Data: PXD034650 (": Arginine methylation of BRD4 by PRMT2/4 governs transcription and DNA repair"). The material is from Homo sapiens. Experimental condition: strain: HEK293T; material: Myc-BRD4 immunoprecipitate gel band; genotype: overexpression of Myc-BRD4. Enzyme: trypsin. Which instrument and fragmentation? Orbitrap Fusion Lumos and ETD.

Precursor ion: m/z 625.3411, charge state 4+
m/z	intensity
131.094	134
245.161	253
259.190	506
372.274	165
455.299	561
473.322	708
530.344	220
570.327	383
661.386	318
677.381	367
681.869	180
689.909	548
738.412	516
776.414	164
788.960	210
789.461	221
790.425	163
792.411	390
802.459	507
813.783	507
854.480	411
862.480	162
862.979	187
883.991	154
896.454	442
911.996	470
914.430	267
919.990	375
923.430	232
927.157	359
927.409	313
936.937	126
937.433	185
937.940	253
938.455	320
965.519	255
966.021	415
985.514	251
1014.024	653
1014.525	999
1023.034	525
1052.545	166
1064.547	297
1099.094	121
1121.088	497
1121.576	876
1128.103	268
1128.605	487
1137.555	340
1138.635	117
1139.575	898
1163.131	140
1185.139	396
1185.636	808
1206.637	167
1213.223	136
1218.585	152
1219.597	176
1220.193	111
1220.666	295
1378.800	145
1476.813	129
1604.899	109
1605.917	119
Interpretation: LNLPDYYKIIKTPMDM[+15.9949]GTIKK, probability 55%; else LNLPDYYKIIKTPM[+15.9949]DMGTIKK, probability 45%
The peaks do not settle the modification site.
From protein: Bromodomain-containing protein 4 (BRD4, O60885)
Assignments (best match): 1014.525 = c17++ isotope; 1185.636 = c20++ isotope; 473.322 = z4; 1014.024 = c17++; 455.299 = c4; 689.909 = c11++; 1023.034 = z17++; 738.412 = z13++; 802.459 = z14++; 259.190 = z2; 1121.088 = c19++; 1128.605 = z19++ isotope; 911.996 = c15++; 896.454 = c7; 966.021 = z16++ isotope; 854.480 = c14++; 1185.139 = c20++; 792.411 = z7; 570.327 = c5; 677.381 = z6; 1064.547 = c18++; 1128.103 = z19++; 965.519 = z16++; 245.161 = c2; 985.514 = c16++; 789.461 = c13++ isotope; 530.344 = z5; 788.960 = c13++; 681.869 = z12++; 372.274 = z3; 790.425 = c20+++; 883.991 = z15++; 131.094 = z1; 1476.813 = z13+H